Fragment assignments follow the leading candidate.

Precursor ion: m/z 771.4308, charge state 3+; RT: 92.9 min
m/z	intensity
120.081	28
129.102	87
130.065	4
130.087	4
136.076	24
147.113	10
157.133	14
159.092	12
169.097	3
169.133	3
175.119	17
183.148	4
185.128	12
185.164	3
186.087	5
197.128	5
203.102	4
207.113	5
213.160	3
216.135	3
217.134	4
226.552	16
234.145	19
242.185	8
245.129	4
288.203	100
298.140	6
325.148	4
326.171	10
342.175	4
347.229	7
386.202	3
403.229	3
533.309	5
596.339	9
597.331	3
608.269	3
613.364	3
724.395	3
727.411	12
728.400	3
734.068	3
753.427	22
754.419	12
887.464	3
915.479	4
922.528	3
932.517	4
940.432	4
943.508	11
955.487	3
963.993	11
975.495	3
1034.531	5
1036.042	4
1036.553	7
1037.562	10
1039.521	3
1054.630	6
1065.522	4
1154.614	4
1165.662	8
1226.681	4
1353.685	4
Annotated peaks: 129.102 [y1-H2O] | 120.081 [imm. F] | 136.076 [imm. Y] | 234.145 [y2] | 159.092 [imm. W] | 943.508 [y15++] | 147.113 [y1] | 1037.562 [y8] | 1165.662 [y9] | 242.185 [b2] | 347.229 [y3] | 298.140 [int(PAE)] | 533.309 [y4] | 1034.531 [b9] | 1036.042 [y17++] | 130.087 [y1-NH3] | 887.464 [b8] | 216.135 [y2-H2O] | 724.395 [b7] | 608.269 [int(PAEYF)]
Call: LKGQPAEYFIKDYILWISK - firm, 99%
Elemental formula: C113H170N24O28; Calculated monoisotopic mass: 2311.2616 Da; Explained intensity: 42%; Cleavages seen: 11 of 18; Species: Fervidobacterium pennivorans; Observed mass: 2311.271 Da; Stretches of unproven order: L1-K2, G3-Q4, P5-E7, D12-L15

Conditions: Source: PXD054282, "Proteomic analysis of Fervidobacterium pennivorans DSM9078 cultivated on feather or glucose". Origin (species): Fervidobacterium pennivorans DSM 9078. Proteins were extracted by bead-beating, briefly run into SDS-PAGE as a single band, alkylated and digested with trypsin. Peptides were analysed on an Orbitrap Exploris 480 in data-dependent mode and quantified by spectral counting. Peptides were generated by digestion with trypsin. The experiment used Orbitrap Exploris 480 as its mass spectrometer.